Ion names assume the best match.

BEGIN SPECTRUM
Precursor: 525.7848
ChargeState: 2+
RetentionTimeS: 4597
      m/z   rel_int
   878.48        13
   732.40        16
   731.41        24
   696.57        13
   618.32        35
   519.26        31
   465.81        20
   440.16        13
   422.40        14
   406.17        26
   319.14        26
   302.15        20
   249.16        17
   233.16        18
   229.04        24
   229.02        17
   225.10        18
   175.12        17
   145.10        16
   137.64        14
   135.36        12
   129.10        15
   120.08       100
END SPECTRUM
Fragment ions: 319.14: y2 +HY, 406.17: y3 +S, 519.26: y4 +I, 618.32: y5 +V, 731.41: y6 +L, 878.48: y7 +F, 302.15: b3-H2O, 145.10: a2, 225.10: SH internal, 120.08: Imm-F
Interpretation: ATFLVISHY
Posterior probability: 0.99
Chemical formula: C51H75N11O13
Theoretical neutral mass: 1049.5546 Da
Share of listed intensity explained: 60%
Bond coverage: 6 of 8
Order not shown by the fragments: A1-T2, H8-Y9

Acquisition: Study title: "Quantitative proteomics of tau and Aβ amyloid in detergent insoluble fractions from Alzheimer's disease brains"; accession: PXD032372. The analysed material came from Homo sapiens. Protein cleavage by trypsin. Spectra were recorded on Orbitrap Eclipse using HCD fragmentation.